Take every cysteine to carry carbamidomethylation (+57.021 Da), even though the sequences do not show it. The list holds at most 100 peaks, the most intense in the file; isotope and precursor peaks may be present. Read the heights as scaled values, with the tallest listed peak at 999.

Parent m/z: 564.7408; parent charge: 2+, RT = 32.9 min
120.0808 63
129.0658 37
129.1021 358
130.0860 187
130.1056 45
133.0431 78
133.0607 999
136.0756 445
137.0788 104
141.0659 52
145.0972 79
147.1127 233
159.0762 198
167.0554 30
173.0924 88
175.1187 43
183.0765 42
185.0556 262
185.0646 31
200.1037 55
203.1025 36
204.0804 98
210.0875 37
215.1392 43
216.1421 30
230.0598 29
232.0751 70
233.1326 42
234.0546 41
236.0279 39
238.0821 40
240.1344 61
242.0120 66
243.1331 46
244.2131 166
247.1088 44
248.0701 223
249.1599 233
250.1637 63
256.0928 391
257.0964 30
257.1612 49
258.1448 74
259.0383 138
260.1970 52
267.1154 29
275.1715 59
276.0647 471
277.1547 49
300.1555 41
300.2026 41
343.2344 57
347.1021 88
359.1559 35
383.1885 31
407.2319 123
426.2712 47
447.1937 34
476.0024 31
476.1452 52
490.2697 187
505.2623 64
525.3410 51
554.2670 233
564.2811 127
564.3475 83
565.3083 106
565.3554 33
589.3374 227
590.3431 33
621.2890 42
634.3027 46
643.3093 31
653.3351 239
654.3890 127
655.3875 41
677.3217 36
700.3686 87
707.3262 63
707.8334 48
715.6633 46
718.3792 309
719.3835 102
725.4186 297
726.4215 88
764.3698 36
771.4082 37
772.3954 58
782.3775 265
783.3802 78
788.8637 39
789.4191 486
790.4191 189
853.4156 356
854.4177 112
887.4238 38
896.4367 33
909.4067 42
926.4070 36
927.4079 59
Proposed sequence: DCAEVM(+15.99)M(+15.99)IK
Confidence in the match: 99%
Molecular formula: C44H77N11O17S3
Monoisotopic mass: 1127.4661 Da
Precursor error: +0.8 ppm
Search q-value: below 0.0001
Source protein: Uncharacterized protein (EHI_151280, C4LSH1)
Stretches of unproven order: D1-C2
Fragment annotation:
| m/z | ion |
|---|---|
| 789.42 | y7-CH4SO |
| 276.06 | b2 |
| 129.10 | y1-H2O |
| 853.42 | y7 |
| 718.38 | y6-CH4SO |
| 782.38 | y6 |
| 653.34 | y5 |
| 147.11 | y1 |
| 554.27 | y4 |
| 589.34 | y5-CH4SO |
| 248.07 | a2 |
| 790.42 | y7-CH4SO iso1 |
| 490.27 | y4-CH4SO |
| 130.09 | y1-NH3 |
| 407.23 | y3 |
| 854.42 | y7 iso1 |
| 719.38 | y6-CH4SO iso1 |
| 347.10 | b3 |
| 783.38 | y6 iso1 |
| 133.04 | imm. C(cam) |
| 343.23 | y3-CH4SO |
| 260.20 | y2 |
| 476.15 | b4 |
| 130.11 | y1-H2O iso1 |
| 300.16 | int(AEV) |
| 764.37 | y6-H2O |
| 447.19 | int(AEVM(+15.99)) |
| 590.34 | y5-CH4SO iso1 |

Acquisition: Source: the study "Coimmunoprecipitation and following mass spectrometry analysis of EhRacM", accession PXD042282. Organism(s): Entamoeba histolytica HM-1:IMSS. Sample details: strain: HM-1:IMSS; material: trophozoites; genotype: HA-EhRacM overexpression; treatment: DSP crosslinking; medium: BIS medium; extract: anti-HA co-immunoprecipitation eluate. Digestion of the proteins employed trypsin. The instrument in this experiment was Orbitrap Fusion Lumos.